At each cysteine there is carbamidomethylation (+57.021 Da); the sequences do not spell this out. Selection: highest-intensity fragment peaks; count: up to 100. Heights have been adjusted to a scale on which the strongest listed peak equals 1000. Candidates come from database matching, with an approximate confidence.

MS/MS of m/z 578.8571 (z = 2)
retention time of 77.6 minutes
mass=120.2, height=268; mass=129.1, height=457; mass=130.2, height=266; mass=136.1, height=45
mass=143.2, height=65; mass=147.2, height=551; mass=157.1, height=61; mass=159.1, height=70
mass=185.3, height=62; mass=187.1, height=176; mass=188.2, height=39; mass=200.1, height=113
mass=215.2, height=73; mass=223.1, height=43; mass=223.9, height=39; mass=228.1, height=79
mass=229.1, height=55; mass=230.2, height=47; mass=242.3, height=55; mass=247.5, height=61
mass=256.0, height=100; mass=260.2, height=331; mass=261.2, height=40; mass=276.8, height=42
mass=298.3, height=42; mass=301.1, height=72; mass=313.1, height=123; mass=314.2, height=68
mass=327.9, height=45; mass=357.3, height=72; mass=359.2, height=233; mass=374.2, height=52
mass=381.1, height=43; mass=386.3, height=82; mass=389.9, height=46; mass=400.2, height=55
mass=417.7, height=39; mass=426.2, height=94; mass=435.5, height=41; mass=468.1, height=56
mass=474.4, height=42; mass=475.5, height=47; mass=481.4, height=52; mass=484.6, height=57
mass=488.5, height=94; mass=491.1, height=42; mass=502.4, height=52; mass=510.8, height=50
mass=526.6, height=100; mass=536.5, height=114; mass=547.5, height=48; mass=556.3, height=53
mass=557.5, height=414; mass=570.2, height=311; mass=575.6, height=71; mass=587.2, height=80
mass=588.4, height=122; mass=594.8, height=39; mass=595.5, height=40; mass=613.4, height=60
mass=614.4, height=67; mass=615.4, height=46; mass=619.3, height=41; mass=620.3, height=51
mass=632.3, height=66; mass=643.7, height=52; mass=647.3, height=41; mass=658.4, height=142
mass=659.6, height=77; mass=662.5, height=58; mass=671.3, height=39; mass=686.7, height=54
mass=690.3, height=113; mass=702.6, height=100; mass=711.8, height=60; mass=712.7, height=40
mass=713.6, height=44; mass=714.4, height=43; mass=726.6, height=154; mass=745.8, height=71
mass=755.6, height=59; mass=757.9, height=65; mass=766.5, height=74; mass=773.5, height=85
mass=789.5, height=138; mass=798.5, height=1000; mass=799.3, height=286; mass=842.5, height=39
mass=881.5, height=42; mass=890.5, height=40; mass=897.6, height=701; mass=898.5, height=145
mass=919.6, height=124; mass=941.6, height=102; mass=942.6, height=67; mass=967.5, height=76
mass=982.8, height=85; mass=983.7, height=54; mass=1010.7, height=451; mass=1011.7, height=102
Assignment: [Carbamyl]-LRASVLDVLK
Confidence: 45%
Lower-ranked matches: none in contention
Annotation: 129.1 = a1, 147.2 = y1, 157.1 = b1, 260.2 = y2, 313.1 = b2, 359.2 = y3, 474.4 = y4, 773.5 = y7, 798.5 = b7, 799.3 = b7 iso1, 897.6 = b8, 898.5 = b8 iso1, 1010.7 = b9, 1011.7 = b9 iso1

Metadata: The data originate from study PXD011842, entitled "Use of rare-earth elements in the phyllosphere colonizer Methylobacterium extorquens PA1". Material from Methylorubrum extorquens PA1 was analysed. The sample: strain: PA1; material: bacterial cells. Proteolysis was carried out with trypsin. For these measurements the instrument was Orbitrap Fusion and fragmentation was done by HCD. The fragment scans are low resolution (about ±0.5 m/z).